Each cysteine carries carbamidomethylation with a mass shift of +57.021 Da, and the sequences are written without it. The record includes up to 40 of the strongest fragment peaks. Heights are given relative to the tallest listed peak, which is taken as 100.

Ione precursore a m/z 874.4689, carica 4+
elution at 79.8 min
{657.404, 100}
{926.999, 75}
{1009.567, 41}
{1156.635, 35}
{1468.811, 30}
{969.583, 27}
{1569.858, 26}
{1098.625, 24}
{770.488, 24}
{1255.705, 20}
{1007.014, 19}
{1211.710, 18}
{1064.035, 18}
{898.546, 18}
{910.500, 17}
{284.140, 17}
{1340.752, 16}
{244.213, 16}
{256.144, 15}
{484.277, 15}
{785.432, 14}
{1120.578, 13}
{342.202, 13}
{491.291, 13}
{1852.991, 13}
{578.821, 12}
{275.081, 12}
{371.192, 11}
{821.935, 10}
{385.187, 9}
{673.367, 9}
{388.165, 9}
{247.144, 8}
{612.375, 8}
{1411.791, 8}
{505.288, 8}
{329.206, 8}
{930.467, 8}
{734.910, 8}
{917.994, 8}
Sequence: LLDAAKPNSVFVLNCPWTGAELEAQLPGSLKR
Probability correct: 99%
Modifications: only the fixed ones; Error: +2.1 ppm; Matched intensity: 94%; Backbone bonds with an ion: 20 of 31; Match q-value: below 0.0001; Protein: pyruvate dehydrogenase (NADP(+)) (EHI_051060, C4LTX6); Position in protein: 495-526; Organism: Entamoeba histolytica; Neutral mass: 3493.846 Da; Stretches of unproven order: L1-D3, P7-S9, P16-W17, P27-R32
Explained peaks:
y(6): 657.40
y(6) 2+: 329.21
y(7): 770.49
y(8): 898.55
y(9): 969.58
y(10): 1098.63
y(11): 1211.71
y(12): 1340.75
y(13): 1411.79
y(14): 1468.81
y(14) 2+: 734.91
y(15): 1569.86
y(15) 2+: 785.43
y(17): 1852.99
y(17) 2+: 927.00
y(18) 2+: 1007.01
y(19) 2+: 1064.04
y(20) 2+: 1120.58
b(3): 342.20
b(5): 484.28
b(6): 612.38
b(9): 910.50
b(10): 1009.57
b(10) 2+: 505.29
b(11): 1156.64
b(11) 2+: 578.82
b(12): 1255.71
b(15) 2+: 821.94
y(17)-H2O 2+: 917.99
internal-VF: 247.14
internal-PW-CO: 256.14
internal-NC: 275.08
internal-PW: 284.14
internal-LDAA: 371.19
internal-PWT: 385.19
internal-LNC: 388.17

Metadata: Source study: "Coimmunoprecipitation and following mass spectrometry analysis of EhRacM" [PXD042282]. The sample was sourced from Entamoeba histolytica HM-1:IMSS. Protein digestion was performed with trypsin. Which instrument? Orbitrap Fusion Lumos.